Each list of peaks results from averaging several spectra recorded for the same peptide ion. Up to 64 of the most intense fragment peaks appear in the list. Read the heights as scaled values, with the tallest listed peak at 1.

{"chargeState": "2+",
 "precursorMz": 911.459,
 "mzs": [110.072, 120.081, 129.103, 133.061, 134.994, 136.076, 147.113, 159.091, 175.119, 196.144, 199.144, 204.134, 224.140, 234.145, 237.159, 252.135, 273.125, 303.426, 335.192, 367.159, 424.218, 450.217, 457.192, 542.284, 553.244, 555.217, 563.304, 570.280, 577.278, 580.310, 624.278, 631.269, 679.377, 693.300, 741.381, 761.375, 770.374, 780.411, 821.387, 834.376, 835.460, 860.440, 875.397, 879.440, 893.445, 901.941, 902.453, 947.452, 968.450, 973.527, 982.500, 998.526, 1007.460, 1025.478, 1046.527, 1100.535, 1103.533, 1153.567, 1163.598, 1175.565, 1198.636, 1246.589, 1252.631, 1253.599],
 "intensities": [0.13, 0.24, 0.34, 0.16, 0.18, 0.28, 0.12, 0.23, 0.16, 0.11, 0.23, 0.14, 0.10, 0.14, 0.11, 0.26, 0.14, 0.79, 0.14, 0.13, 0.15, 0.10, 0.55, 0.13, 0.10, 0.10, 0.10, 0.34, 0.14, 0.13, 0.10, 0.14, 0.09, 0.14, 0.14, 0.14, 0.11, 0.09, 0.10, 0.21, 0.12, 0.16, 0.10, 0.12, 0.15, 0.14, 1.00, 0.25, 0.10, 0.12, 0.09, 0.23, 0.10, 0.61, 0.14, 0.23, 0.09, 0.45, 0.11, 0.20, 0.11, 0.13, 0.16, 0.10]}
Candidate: [+42.0106]-AIDDLVKGFEELDTSK, secure
PTMs: acetylation on the N-terminus
Chemical formula: C80H128N18O30
Share of listed intensity explained: 42%
Protein's organism: Escherichia coli
Identified fragments:
immonium F 120.081
y1-H2O 129.103
y1 147.113
a2 199.144
y2 234.145
y3 335.192
y4 450.217
b4 457.192
a5 542.284
y5 563.304
b5 570.280
y10^2 577.278
b7-NH3 780.411
y7 821.387
prec-H2O^2 902.453
y8 968.450
y9-H2O 1007.460
y9 1025.478
y10 1153.567
y11 1252.631

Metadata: Derived from Escherichia coli. The experiment used HCD for fragmentation.